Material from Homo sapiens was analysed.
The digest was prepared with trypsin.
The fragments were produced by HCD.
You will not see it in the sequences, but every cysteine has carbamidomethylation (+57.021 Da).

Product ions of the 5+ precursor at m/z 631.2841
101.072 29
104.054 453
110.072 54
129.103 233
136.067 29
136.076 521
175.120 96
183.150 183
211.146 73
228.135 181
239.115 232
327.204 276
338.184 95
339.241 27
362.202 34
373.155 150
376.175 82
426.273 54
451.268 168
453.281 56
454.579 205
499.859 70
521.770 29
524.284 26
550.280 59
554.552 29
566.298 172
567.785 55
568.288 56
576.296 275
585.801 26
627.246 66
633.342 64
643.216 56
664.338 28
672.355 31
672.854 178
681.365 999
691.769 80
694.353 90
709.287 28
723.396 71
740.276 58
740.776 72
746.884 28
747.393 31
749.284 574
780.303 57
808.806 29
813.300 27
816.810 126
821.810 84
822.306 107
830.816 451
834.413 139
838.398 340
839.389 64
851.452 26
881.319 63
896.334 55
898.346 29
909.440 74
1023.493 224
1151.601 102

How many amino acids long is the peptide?
25 residues long.

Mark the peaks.
y1 +R 175.12
y2 +Y 338.18
y3 +I 451.27
y4 +D 566.30
y5 +Q 694.35
y7 +TN 909.44
y8 +N 1023.49
y9^2 +K 576.30
y11^2 +PI 681.37
y11^3 454.58
y12^2 +M 746.88
b2 +TH 239.12
b3 +H 376.18
b7 881.32
b10^2 +KED 627.25
b11^2 +E 691.77
b12^2 +D 749.28
b12^3 499.86
b13^2 +Y 830.82
b14^2 +M 896.33
y9-17^2 567.79
y11-18^2 672.36
y11-17^2 672.85
b12-18^2 740.28
b12-17^2 740.78
b13-18^2 821.81
b13-17^2 822.31
internal PI-28 183.15
internal PI 211.15
internal PIK 339.24
internal PIKN 453.28
Q immonium 101.07
M immonium 104.05
H immonium 110.07
Y immonium 136.08
y9-17^2 13C 568.29

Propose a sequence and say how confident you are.
THHCSEEKEDEDYMPIKNTNQDIYR
Confidence: 99%

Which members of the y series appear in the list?
y1, y2, y3, y4, y5, y7, y8, y9, y11 and y12.

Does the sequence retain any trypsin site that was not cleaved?
Yes, 2: after K8 and K17.